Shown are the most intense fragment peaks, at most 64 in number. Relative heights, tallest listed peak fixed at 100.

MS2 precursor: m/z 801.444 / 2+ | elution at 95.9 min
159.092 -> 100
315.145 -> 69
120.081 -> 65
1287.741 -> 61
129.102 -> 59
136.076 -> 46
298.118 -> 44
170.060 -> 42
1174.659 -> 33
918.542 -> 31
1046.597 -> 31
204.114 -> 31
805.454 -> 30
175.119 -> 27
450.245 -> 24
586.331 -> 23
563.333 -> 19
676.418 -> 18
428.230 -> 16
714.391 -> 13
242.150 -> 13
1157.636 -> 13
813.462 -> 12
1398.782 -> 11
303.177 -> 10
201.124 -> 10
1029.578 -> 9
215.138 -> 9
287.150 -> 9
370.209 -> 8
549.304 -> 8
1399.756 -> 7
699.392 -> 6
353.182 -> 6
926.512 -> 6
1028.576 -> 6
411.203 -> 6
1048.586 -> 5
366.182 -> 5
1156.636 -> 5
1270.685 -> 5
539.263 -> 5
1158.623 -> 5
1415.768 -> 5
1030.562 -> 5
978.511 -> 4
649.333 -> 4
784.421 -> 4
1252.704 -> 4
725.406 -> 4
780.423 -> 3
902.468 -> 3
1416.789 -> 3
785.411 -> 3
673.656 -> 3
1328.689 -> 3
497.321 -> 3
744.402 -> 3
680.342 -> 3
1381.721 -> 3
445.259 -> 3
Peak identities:
| m/z | ion |
|---|---|
| 175.12 | y1 +R |
| 303.18 | y2 +Q |
| 450.25 | y3 +F |
| 563.33 | y4 +L |
| 676.42 | y5 +L |
| 805.45 | y6 +E |
| 918.54 | y7 +L |
| 1046.60 | y8 +Q |
| 1174.66 | y9 +Q |
| 1287.74 | y10 +L |
| 315.15 | b2 +WQ |
| 428.23 | b3 +L |
| 1029.58 | y8-NH3 |
| 1156.64 | y9-H2O |
| 1157.64 | y9-NH3 |
| 1398.78 | y11-NH3 |
| 699.39 | y11-H2O++ |
| 298.12 | b2-NH3 |
| 411.20 | b3-NH3 |
| 539.26 | b4-NH3 |
| 287.15 | a2 |
| 242.15 | internal QL |
| 370.21 | internal QLQ |
| 120.08 | Imm-F |
| 159.09 | Imm-W |
Shortlist:
#1 WQLQQLELLFQR, probability 0.99
Mods: none; Matched intensity: 65%; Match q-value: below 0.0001; Organism: Mus musculus; Measured neutral mass: 1600.873 Da; Residues the ladder does not order: W1-Q2

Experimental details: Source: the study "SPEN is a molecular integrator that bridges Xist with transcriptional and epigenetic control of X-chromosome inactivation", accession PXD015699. The sample was obtained from Mus musculus. The sample: material: nuclear extract; extract: GFP-trap immunoprecipitate. Proteins were proteolysed with trypsin. Which instrument and fragmentation? Q Exactive HF-X and HCD.